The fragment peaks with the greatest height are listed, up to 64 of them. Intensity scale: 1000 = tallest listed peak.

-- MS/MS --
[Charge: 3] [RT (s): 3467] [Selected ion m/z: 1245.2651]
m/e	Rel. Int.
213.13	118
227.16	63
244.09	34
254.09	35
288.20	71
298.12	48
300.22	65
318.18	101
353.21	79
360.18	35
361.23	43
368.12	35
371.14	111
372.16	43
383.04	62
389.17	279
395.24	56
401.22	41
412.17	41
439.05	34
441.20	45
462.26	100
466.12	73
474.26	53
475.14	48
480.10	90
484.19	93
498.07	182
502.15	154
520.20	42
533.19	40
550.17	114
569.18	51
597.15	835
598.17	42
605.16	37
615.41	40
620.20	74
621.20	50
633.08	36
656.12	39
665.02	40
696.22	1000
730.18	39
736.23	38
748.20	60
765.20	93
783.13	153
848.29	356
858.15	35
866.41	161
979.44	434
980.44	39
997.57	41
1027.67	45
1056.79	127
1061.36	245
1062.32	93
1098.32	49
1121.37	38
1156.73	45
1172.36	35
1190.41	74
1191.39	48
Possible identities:
1. TSEAIMDQFTALNAEGTTIVLVTHEPEVADC[Carbamidomethyl]TNR | fairly high
Modified residues: carbamidomethylation on C31
Chemical formula: C157H253N43O58S2
Calculated mass: 3732.7611 Da
Matched intensity: 29%
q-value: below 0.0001
Protein: Uncharacterized ABC transporter ATP-binding protein YknY (yknY, O31711)
Taxon: Bacillus subtilis
Precursor neutral mass: 3732.773 Da
Peak assignments: 318.18 [b3+]; 371.14 [b4-H2O+]; 389.17 [b4+]; 484.19 [b5-H2O+]; 502.15 [b5+]; 533.19 [y4-NH3+]; 550.17 [y4+]; 730.18 [b7-H2O+]; 736.23 [y6+]; 748.20 [b7+]; 848.29 [a8+]; 1056.79 [y19++]; 1061.36 [y9+]; 1062.32 [y9+ isotope]; 1156.73 [y21++]; 1190.41 [y10+]; 1191.39 [y10+ isotope]

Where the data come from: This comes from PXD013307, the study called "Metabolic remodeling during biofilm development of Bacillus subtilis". Sample origin: Bacillus subtilis subsp. subtilis NCIB 3610 = ATCC 6051 = DSM 10. The digestion used trypsin. Precursors were fragmented using HCD. Fragment masses are of low resolution, good to about 0.5 m/z.